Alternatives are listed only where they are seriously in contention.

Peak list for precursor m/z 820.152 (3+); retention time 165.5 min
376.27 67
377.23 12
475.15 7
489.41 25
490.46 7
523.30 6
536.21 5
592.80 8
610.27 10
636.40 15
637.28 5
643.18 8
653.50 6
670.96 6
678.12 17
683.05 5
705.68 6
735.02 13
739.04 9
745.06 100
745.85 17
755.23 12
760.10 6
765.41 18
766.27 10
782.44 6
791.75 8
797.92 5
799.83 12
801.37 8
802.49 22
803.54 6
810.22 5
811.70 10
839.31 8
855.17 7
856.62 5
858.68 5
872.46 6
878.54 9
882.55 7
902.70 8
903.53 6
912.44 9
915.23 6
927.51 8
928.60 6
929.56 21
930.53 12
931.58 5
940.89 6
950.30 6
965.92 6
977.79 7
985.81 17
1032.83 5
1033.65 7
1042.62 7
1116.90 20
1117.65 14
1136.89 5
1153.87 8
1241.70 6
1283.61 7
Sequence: IIPAIATTTATVSGLVALEM(+15.99)IK(+229.16)
Estimated confidence: 0.99
Modified residues: oxidation on M20 and a TMT 6/10/11-plex tag on K22
Elemental formula: C108[13C]4H197N24[15N]O33S
Backbone bonds with an ion: 9 of 21
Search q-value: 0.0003
Taxon: Homo sapiens
Ions assigned:
y1: 376.27
y2: 489.41
y2+i: 490.46
y3: 636.40
y3+i: 637.28
y10(2+): 653.50
y4: 765.41
y4+i: 766.27
y5: 878.54
b9: 882.55
b19(2+): 912.44
b20(2+): 985.81
y18(2+): 1032.83
y20(2+): 1116.90

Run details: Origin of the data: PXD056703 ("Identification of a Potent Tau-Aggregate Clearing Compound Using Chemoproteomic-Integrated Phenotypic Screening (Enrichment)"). Organism of origin: Homo sapiens. Conditions of this sample: strain: SH-SY5Y; material: cell lysate; extract: streptavidin enrichment of probe-labelled proteins. Peptides were produced with trypsin as the protease. These are CID spectra acquired on Orbitrap Fusion Lumos. Fragment m/z values are accurate only to about 0.5.